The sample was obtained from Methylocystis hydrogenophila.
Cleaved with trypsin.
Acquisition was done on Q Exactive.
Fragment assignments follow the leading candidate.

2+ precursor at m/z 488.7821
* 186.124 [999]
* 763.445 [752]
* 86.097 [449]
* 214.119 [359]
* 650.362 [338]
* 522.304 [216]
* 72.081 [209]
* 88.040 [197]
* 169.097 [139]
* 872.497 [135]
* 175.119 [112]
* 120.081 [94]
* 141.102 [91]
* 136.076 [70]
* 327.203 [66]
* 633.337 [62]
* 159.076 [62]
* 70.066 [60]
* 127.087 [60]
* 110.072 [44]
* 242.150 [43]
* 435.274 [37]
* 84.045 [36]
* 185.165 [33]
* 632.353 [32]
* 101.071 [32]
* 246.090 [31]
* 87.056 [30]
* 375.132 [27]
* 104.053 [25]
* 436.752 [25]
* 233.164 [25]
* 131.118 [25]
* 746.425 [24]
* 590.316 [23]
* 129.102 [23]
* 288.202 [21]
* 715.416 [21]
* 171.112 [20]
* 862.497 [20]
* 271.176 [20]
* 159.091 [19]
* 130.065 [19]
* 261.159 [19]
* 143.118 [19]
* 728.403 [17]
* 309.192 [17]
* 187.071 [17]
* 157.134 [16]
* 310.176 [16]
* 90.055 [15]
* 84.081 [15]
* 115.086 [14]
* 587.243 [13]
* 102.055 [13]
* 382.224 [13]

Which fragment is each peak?
175.119,y1 +R
288.202,y2 +L
435.274,y3 +F
522.304,y4 +S
650.362,y5 +Q
763.445,y6 +L
382.224,y6++
214.119,b2 +NV
327.203,b3 +L
271.176,y2-NH3
632.353,y5-H2O
633.337,y5-NH3
746.425,y6-NH3
309.192,b3-H2O
310.176,b3-NH3
87.056,a1
186.124,a2
233.164,int(FL-CO)
242.150,int(LQ)
261.159,int(FL)
72.081,Imm-V
84.045,Imm-Q-NH3
86.097,Imm-L/I
101.071,Imm-Q
120.081,Imm-F

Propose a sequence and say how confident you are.
1. NVLQSFLR | 99%